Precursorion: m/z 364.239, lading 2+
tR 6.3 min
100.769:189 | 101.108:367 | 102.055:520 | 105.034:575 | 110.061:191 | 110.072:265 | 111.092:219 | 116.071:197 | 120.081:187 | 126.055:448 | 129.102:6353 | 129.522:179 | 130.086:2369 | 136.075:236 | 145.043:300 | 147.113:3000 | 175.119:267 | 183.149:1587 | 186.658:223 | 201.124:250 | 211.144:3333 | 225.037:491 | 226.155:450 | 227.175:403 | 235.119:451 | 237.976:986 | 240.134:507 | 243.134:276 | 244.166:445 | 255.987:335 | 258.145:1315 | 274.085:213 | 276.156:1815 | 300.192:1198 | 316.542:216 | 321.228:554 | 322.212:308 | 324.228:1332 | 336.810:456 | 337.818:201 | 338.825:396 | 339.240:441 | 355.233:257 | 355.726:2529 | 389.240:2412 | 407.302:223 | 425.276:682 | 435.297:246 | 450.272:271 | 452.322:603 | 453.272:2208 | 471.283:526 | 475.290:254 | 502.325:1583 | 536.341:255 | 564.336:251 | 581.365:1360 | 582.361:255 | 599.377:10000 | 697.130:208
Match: KPLIGTV
Est. probability: 95%
Explained intensity: 54%
Backbone bonds with an ion: 4 of 6
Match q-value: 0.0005
From protein: Cadherin-5 (CDH5, P33151)
Protein's organism: Homo sapiens
Precursor neutral mass: 726.463 Da
Specificity: one end was not made by the enzyme
Stretches of unproven order: G5-V7
Matched peaks:
101.108 → a1
183.149 → int PL-CO
201.124 → y2-H2O
211.144 → int PL
226.155 → b2
227.175 → int LI
258.145 → y3-H2O
276.156 → y3
321.228 → b3-H2O
322.212 → b3-NH3
324.228 → int PLI
339.240 → b3
355.233 → parent-H2O^2+
355.726 → parent-NH3^2+
389.240 → y4
435.297 → b4-NH3
452.322 → b4
502.325 → y5
581.365 → y6-H2O
599.377 → y6

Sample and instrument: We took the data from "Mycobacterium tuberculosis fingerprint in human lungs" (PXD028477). The study's record names Homo sapiens and Mycobacterium tuberculosis H37Rv. Recorded for this sample: material: exhaled breath condensate; extract: total protein, trypsin digest. The sample was digested using trypsin. The mass spectrometer used for acquisition was Q Exactive HF-X.